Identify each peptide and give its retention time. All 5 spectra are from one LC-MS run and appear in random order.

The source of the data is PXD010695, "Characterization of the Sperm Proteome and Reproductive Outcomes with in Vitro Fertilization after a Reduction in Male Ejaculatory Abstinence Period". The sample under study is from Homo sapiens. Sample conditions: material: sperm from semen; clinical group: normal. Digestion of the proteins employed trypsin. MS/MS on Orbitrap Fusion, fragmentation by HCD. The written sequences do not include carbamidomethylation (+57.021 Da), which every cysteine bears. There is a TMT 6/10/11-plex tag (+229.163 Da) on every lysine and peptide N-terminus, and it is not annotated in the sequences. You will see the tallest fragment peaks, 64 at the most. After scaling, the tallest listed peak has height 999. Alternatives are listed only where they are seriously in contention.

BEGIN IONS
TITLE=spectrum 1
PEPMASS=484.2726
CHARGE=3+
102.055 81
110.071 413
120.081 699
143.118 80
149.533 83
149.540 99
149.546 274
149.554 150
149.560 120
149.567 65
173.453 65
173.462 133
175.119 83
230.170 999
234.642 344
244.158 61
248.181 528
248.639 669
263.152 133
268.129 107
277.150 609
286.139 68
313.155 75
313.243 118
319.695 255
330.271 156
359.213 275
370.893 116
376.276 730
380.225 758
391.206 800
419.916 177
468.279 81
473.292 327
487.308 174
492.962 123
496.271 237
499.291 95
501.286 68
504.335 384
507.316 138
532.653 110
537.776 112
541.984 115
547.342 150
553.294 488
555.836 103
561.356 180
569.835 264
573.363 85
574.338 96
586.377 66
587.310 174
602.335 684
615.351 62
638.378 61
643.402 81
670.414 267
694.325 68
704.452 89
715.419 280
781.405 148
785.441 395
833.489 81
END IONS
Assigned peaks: 313.155 (y2) | 670.414 (y3) | 785.441 (y4) | 359.213 (b1) | 496.271 (b2) | 248.639 (b2²⁺) | 553.294 (b3) | 277.150 (b3²⁺) | 781.405 (b5) | 391.206 (b5²⁺) | 569.835 (b6²⁺) | 468.279 (a2) | 286.139 (int(GLD)) | 586.377 (int(LDK)) | 643.402 (int(GLDK)) | 102.055 (Imm-E) | 110.071 (Imm-H) | 120.081 (Imm-F) | 230.170 (cleaved tag)
Putative peptide: EHGLDKFF, probability 98%
Retention time: 26.1 min

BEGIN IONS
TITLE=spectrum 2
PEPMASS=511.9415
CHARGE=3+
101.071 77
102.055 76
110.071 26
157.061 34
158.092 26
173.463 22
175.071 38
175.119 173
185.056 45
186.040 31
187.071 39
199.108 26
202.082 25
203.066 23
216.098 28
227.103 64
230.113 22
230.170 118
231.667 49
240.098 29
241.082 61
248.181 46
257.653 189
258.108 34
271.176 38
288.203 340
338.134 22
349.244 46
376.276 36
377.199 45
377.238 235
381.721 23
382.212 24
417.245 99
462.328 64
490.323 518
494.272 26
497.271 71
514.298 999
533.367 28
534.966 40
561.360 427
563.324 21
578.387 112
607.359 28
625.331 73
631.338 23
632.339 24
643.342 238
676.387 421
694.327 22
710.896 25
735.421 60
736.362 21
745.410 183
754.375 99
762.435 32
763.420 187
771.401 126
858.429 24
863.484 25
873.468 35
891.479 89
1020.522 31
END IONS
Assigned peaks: 175.119 (y1) | 288.203 (y2) | 417.245 (y3) | 514.298 (y4) | 257.653 (y4²⁺) | 643.342 (y5) | 771.401 (y6) | 858.429 (y7) | 377.238 (b1) | 490.323 (b2) | 561.360 (b3) | 676.387 (b4) | 763.420 (b5) | 891.479 (b6) | 1020.522 (b7) | 158.092 (y1-NH3) | 271.176 (y2-NH3) | 497.271 (y4-NH3) | 625.331 (y5-H2O) | 754.375 (y6-NH3) | 377.199 (y6-H2O²⁺) | 745.410 (b5-H2O) | 873.468 (b6-H2O) | 349.244 (a1) | 462.328 (a2) | 533.367 (a3) | 735.421 (a5) | 863.484 (a6) | 175.071 (int(N(+0.98)S-CO)) | 185.056 (int(N(+0.98)S-H2O)) | 187.071 (int(AN(+0.98))) | 199.108 (int(EP-CO)) | 203.066 (int(N(+0.98)S)) | 216.098 (int(SQ)) | 227.103 (int(EP)) | 230.113 (int(QE-CO)) | 240.098 (int(QE-H2O)) | 258.108 (int(QE)) | 101.071 (Imm-Q) | 102.055 (Imm-E) | 230.170 (cleaved tag)
Putative peptide: FIAN(+0.98)SQEPEIR, probability 99%
Retention time: 22.9 min

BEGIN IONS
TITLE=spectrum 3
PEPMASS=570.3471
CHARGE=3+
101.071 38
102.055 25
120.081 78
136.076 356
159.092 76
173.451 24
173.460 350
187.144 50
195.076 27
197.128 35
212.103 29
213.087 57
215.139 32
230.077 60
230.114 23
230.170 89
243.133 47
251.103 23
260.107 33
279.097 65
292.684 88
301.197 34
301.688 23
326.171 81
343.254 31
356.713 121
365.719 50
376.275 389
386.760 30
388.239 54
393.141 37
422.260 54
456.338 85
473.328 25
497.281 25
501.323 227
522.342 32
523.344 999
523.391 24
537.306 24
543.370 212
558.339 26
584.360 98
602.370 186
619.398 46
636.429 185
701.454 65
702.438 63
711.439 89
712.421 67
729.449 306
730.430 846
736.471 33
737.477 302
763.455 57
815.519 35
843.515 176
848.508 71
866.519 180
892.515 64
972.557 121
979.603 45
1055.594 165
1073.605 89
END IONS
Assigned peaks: 376.275 (y1) | 523.344 (y2) | 636.429 (y3) | 737.477 (y4) | 866.519 (y5) | 979.603 (y6) | 388.239 (b2) | 501.323 (b3) | 602.370 (b4) | 730.430 (b5) | 843.515 (b6) | 972.557 (b7) | 1073.605 (b8) | 619.398 (y3-NH3) | 848.508 (y5-H2O) | 584.360 (b4-H2O) | 712.421 (b5-H2O) | 1055.594 (b8-H2O) | 473.328 (a3) | 702.438 (a5) | 815.519 (a6) | 187.144 (int(LT-CO)) | 197.128 (int(LT-H2O)) | 212.103 (int(TQ-H2O)) | 215.139 (int(LT)) | 230.114 (int(TQ)) | 243.133 (int(IE)) | 101.071 (Imm-Q) | 102.055 (Imm-E) | 120.081 (Imm-F) | 230.170 (cleaved tag)
Putative peptide: TGLTQIETLFK, probability 99%
Retention time: 34.0 min

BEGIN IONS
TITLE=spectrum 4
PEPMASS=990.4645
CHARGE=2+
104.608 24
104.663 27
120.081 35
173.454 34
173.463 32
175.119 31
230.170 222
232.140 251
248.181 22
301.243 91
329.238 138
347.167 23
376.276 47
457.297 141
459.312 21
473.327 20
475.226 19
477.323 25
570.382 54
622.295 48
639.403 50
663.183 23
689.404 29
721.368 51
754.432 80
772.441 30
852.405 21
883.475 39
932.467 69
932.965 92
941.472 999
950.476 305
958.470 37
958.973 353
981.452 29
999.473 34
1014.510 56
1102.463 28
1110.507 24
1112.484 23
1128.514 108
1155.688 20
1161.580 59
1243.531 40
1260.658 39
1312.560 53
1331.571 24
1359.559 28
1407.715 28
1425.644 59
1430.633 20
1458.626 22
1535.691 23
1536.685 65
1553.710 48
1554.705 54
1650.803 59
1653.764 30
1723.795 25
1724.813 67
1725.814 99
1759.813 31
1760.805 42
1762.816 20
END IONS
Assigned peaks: 175.119 (y1) | 232.140 (y2) | 347.167 (y3) | 475.226 (y4) | 622.295 (y5) | 721.368 (y6) | 999.473 (y8) | 1128.514 (y9) | 1243.531 (y10) | 329.238 (b1) | 457.297 (b2) | 570.382 (b3) | 852.405 (b5) | 981.452 (b6) | 1112.484 (b7) | 1110.507 (y9-H2O) | 1312.560 (y11-H3PO4) | 1425.644 (y12-H3PO4) | 1553.710 (y13-H3PO4) | 639.403 (b4-H3PO4) | 754.432 (b5-H3PO4) | 883.475 (b6-H3PO4) | 1014.510 (b7-H3PO4) | 1161.580 (b8-H3PO4) | 1260.658 (b9-H3PO4) | 1407.715 (b10-H3PO4) | 1650.803 (b12-H3PO4) | 301.243 (a1) | 941.472 (precursor-H3PO4²⁺) | 120.081 (Imm-F) | 230.170 (cleaved tag) | 1554.705 (y13-H3PO4 isotope)
Putative peptide: VQLS(+79.97)DEMFVFQDGR, probability 99%
Retention time: 33.9 min

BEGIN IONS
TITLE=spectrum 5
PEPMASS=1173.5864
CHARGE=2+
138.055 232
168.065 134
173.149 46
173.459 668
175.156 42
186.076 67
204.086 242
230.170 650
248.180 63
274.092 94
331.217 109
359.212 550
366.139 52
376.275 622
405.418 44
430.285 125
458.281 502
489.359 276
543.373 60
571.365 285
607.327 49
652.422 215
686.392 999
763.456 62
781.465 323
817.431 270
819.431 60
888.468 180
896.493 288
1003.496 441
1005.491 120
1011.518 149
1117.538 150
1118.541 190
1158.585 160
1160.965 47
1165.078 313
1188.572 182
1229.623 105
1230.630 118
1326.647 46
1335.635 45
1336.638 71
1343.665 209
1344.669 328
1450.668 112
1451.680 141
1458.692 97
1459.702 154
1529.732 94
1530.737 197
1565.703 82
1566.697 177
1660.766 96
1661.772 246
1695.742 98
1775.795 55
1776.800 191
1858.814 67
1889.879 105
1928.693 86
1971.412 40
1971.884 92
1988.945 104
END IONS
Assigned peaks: 376.275 (y1) | 489.359 (y2) | 652.422 (y3) | 781.465 (y4) | 896.493 (y5) | 1011.518 (y6) | 1158.585 (y7) | 1229.623 (y8) | 1343.665 (y9) | 1458.692 (y10) | 1529.732 (y11) | 1660.766 (y12) | 1775.795 (y13) | 359.212 (b1) | 458.281 (b2) | 571.365 (b3) | 686.392 (b4) | 817.431 (b5) | 888.468 (b6) | 1003.496 (b7) | 1117.538 (b8) | 1188.572 (b9) | 1335.635 (b10) | 1450.668 (b11) | 1565.703 (b12) | 763.456 (y4-H2O) | 1326.647 (y9-NH3) | 331.217 (a1) | 430.285 (a2) | 543.373 (a3) | 230.170 (cleaved tag) | 1118.541 (b8 isotope) | 1230.630 (y8 isotope) | 1336.638 (b10 isotope) | 1344.669 (y9 isotope) | 1451.680 (b11 isotope) | 1459.702 (y10 isotope)
Putative peptide: EVLDMADNAFDDEYLK, probability 99%
Retention time: 33.6 min